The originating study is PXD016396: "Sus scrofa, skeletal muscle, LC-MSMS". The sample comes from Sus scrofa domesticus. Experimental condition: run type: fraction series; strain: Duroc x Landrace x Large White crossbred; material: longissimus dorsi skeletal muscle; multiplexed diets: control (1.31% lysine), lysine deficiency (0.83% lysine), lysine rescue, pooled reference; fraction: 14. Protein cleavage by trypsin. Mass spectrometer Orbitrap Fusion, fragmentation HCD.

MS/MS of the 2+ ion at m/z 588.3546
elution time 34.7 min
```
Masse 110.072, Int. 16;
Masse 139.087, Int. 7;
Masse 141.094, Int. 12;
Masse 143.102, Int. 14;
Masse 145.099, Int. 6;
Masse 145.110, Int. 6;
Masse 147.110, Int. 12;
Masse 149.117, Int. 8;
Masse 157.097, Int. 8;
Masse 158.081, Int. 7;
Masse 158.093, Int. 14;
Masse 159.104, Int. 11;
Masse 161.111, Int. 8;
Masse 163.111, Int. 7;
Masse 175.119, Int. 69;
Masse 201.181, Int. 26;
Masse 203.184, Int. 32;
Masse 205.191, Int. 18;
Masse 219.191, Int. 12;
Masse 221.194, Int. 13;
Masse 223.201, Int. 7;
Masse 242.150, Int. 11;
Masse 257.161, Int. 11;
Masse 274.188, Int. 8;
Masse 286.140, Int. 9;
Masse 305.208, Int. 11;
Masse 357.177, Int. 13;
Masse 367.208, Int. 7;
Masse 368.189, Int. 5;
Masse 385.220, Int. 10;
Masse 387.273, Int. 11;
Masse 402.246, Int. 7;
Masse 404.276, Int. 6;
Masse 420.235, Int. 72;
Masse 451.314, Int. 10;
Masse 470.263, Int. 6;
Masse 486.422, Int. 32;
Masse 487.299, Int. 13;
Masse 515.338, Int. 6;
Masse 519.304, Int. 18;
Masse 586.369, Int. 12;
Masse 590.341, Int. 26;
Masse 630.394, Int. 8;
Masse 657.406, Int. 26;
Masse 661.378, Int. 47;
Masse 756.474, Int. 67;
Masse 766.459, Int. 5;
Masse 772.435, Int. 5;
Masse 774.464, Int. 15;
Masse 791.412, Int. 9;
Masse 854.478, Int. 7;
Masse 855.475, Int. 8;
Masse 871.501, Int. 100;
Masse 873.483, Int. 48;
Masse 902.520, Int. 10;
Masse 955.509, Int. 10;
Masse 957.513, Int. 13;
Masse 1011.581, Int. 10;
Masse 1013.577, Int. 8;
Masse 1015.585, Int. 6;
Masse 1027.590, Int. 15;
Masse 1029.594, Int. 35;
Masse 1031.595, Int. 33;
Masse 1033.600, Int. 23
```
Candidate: (itraq8)-DVAAIQVR - firm, 99%
PTMs: an iTRAQ 8-plex tag on the N-terminus
Mass error: -2.6 ppm
Share of listed intensity explained: 38%
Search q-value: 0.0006
Measured neutral mass: 1174.695 Da
Residues the ladder does not order: none
Fragment matches: 158.093 y1-NH3, 175.119 y1, 242.150 int. VAA, 257.161 y2-NH3, 274.188 y2, 385.220 y3-NH3, 402.246 y3, 420.235 b1, 515.338 y4, 519.304 b2, 586.369 y5, 590.341 b3, 657.406 y6, 661.378 b4, 756.474 y7, 774.464 b5, 902.520 b6